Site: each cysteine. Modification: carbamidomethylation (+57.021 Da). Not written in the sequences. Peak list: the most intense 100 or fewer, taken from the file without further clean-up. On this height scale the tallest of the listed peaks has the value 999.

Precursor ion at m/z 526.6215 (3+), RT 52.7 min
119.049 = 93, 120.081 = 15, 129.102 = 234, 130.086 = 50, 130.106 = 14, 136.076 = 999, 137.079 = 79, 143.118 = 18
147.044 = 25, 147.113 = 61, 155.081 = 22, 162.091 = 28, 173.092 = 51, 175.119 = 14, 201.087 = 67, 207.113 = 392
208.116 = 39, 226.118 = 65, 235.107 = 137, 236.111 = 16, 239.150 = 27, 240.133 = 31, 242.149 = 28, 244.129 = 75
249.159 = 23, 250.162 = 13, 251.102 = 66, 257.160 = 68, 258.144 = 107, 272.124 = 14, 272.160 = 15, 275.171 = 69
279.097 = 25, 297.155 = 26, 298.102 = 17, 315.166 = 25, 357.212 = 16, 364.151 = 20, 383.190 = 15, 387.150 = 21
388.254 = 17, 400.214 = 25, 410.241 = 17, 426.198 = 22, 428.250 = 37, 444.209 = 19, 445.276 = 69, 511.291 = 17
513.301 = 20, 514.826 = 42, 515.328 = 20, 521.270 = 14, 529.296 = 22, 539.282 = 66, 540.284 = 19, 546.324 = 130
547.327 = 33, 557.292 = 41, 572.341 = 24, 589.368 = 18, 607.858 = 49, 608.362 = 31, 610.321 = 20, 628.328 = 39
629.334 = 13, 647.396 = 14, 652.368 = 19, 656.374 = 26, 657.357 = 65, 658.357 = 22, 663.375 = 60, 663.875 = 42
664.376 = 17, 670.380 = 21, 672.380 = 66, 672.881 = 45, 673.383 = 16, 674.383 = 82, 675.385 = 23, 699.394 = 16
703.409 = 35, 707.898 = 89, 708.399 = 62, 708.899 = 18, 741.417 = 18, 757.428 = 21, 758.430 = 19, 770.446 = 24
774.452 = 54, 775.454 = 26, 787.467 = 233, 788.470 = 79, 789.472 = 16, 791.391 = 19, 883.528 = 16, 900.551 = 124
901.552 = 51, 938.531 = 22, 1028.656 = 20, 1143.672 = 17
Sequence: YAEADKILQTGIQK
Certainty: confident, 99%
Competing matches: none found
Monoisotopic mass: 1576.8461 Da
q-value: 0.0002
Source protein: Tetratricopeptide repeat domain protein (PBR_2596, D8DYV1)
Protein positions: 272-285
Species: Segatella baroniae
Order not fixed by the main ion series: none
Peak assignments:
129.102,y1-H2O
130.086,y1-NH3
130.106,y1-H2O iso1
136.076,immonium Y
137.079,immonium Y iso1
147.113,y1
173.092,internal-AE-CO
201.087,internal-AE
207.113,a2
208.116,a2 iso1
235.107,b2
236.111,b2 iso1
242.149,internal-LQ
244.129,internal-DK
257.160,y2-H2O
258.144,y2-NH3
272.124,internal-AEA
272.160,internal-TGI
275.171,y2
315.166,internal-ADK
357.212,internal-DKI
364.151,b3
387.150,internal-AEAD
388.254,y3
428.250,y4-NH3
444.209,internal-EADK
445.276,y4
514.826,y9²⁺
515.328,y9²⁺ iso1
529.296,y5-NH3
546.324,y5
547.327,y5 iso1
572.341,y10²⁺
607.858,y11²⁺
608.362,y11²⁺ iso1
656.374,y6-H2O
657.357,y6-NH3
658.357,y6-NH3 iso1
663.375,y12-H2O²⁺
663.875,y12-H2O²⁺ iso1
664.376,y12-H2O²⁺ iso2
672.380,y12²⁺
672.881,y12²⁺ iso1
673.383,y12²⁺ iso2
674.383,y6
675.385,y6 iso1
707.898,y13²⁺
708.399,y13²⁺ iso1
708.899,y13²⁺ iso2
770.446,y7-NH3
787.467,y7
788.470,y7 iso1
789.472,y7 iso2
791.391,b7
883.528,y8-NH3
900.551,y8
901.552,y8 iso1
1143.672,y10

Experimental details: Derived from Segatella baroniae B14. Experimental condition: strain: B14; material: cells; medium: M2-B. For digestion, trypsin was used. Instrument and fragmentation method: Q Exactive HF, HCD.